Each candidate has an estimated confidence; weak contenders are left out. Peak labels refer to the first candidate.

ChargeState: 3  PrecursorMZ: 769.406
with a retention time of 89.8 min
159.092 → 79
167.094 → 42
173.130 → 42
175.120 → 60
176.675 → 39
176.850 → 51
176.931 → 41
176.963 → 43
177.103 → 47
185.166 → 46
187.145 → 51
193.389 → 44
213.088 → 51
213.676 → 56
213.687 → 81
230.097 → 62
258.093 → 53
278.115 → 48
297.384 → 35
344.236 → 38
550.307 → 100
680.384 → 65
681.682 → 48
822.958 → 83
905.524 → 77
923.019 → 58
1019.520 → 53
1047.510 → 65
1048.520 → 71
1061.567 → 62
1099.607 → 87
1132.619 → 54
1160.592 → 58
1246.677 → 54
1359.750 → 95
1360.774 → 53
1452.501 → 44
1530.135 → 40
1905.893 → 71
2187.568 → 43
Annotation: 175.120 is y1, 905.524 is y8, 1099.607 is y9, 550.307 is y9++, 1246.677 is y10, 1359.750 is y11, 680.384 is y11++, 822.958 is y13++, 923.019 is y15++, 177.103 is a2, 159.092 is imm(W)
Best match: GFPC[+57.0215]SLWVLFH[+57.0215]FLTVQAAR
Reliability: weak
Measured neutral mass: 2305.196 Da

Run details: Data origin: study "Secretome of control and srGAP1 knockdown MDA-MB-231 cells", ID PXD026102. The biological source of the sample is Homo sapiens. Conditions of this sample: strain: MDA-MB-231; material: conditioned medium (secretome); health: breast cancer; time: 48 h conditioning. Enzyme used for proteolysis: trypsin. MS instrument: Q Exactive HF.